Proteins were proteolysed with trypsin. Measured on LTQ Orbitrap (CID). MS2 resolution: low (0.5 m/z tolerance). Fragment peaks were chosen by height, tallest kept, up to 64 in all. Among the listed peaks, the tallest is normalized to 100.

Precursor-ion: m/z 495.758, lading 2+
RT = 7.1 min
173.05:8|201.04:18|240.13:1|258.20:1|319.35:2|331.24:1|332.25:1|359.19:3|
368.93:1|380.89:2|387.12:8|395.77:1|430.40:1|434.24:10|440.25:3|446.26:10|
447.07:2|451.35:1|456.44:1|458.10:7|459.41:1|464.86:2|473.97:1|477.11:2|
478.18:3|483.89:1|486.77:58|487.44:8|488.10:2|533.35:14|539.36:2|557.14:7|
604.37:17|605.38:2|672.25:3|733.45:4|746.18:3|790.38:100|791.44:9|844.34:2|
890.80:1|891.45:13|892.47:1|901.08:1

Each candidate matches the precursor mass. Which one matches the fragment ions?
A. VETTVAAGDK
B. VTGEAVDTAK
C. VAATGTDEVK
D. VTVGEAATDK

B
Matched b and y ion counts: 6 for A, 16 for B, 3 for C and 8 for D.

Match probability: 99%
Fragment assignments: {"y8": 790.38, "parent-H2O 2+": 486.77, "b2": 201.04, "y6": 604.37, "y5": 533.35, "y9": 891.45, "y4": 434.24, "y9 2+": 446.26, "y8 iso1": 791.44, "b4": 387.12, "a2": 173.05, "b6": 557.14, "b5": 458.10, "y7": 733.45, "b5-H2O": 440.25, "b7": 672.25, "a4": 359.19, "y3": 319.35, "y6 iso1": 605.38, "y9 iso1": 892.47}